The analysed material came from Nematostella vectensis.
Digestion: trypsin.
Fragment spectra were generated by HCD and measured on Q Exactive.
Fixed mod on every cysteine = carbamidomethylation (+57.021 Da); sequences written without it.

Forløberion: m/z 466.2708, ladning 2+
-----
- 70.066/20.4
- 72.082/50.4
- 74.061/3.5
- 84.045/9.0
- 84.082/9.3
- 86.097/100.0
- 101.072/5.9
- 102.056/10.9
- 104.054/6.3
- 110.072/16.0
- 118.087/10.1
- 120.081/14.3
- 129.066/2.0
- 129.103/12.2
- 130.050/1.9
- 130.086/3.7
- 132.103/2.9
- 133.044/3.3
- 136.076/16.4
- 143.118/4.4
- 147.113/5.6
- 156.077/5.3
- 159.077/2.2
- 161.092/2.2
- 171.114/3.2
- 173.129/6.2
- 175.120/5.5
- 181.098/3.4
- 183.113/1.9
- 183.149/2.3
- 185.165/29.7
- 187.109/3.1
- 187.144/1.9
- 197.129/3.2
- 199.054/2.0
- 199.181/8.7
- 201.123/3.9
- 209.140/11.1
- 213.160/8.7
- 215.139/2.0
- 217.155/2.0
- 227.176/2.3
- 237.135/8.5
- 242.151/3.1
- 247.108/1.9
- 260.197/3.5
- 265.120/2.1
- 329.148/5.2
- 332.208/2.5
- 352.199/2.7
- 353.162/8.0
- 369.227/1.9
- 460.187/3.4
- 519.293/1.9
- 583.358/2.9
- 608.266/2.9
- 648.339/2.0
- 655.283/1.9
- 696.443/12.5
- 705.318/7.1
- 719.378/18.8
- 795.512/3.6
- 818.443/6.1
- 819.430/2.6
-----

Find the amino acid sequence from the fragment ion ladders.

The precursor ion (m/z 466.2708, charge 2+) has a neutral mass of 930.527 Da.

y series, read from the C-terminus, starting from water plus a proton (19.018):
y1 147.113: +128.095 = K
y2 260.197: +113.084 = L/I
y4 519.293: +259.096 = a gap that may be C(+57.02) + V, or M + Q (this step gives no order)
y5 648.339: +129.046 = E
y6 719.378: +71.039 = A
y7 818.443: +99.065 = V
MH+ exceeds the last y ion by 113.09, corresponding to L/I

So far the sequence reads LVAE(259.096 Da)LK, with masses in place of the unread parts. L is written for L/I.

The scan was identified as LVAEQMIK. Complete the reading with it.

Gap 259.096 -> QM (259.099)
Whole peptide: calculated 930.521 Da, measured 930.527.

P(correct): 0.99
Peak labels: 72.08 = immonium V, 84.05 = immonium E-H2O, 84.08 = immonium K-NH3, 86.10 = immonium L/I, 101.07 = immonium Q, 102.06 = immonium E, 104.05 = immonium M, 129.10 = y1-H2O, 130.09 = y1-NH3, 143.12 = int VA-CO, 147.11 = y1, 171.11 = int VA, 185.17 = a2, 213.16 = b2, 260.20 = y2, 329.15 = int AEQ, 460.19 = int AEQM, 519.29 = y4, 648.34 = y5, 719.38 = y6, 818.44 = y7
Likely co-fragmented peptide: HVLTIPPR (2+, m/z 466.79): 175.12 = y1, 237.14 = b2, 369.23 = y3, 583.36 = y5, 696.44 = y6, 795.51 = y7